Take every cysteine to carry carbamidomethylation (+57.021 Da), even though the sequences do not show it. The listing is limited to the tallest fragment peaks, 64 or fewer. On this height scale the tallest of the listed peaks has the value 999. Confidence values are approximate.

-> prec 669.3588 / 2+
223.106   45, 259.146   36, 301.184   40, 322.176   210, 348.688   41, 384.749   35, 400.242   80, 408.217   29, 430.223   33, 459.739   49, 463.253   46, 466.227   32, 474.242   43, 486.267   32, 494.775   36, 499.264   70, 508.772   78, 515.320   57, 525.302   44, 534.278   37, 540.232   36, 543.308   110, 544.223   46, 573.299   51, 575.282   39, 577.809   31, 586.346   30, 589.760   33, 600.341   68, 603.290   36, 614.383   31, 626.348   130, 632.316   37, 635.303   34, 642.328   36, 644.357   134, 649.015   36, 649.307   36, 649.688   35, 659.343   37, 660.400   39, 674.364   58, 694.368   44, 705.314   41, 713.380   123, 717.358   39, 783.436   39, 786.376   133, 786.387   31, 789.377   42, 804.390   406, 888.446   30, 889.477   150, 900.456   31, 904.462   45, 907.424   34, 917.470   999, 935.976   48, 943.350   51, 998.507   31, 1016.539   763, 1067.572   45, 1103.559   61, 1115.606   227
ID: KDVSLTCLVVGF (confident)
Mods: only the fixed ones | Error: -2.3 ppm | Intensity explained: 64% | Bonds covered: 7 of 11 | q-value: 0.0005 | Observed mass: 1336.703 Da
Assigned peaks: 223.106 (y2); 322.176 (y3); 694.368 (y6); 430.223 (b4); 543.308 (b5); 644.357 (b6); 804.390 (b7); 917.470 (b8); 1016.539 (b9); 508.772 (b9++); 1115.606 (b10); 525.302 (b5-H2O); 626.348 (b6-H2O); 786.376 (b7-H2O); 900.456 (b8-NH3); 577.809 (b11-H2O++); 889.477 (a8)

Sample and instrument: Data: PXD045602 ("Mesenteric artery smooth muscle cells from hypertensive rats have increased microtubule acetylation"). Organism of origin: Rattus norvegicus. Conditions of this sample: material: mesenteric artery; extract: anti-acetylated tubulin immunoprecipitation, trypsin and Glu-C digest. The digestion used trypsin. Instrument of acquisition: timsTOF Pro. Fragment peaks have been charge-reduced to 1+ wherever their charge could be determined.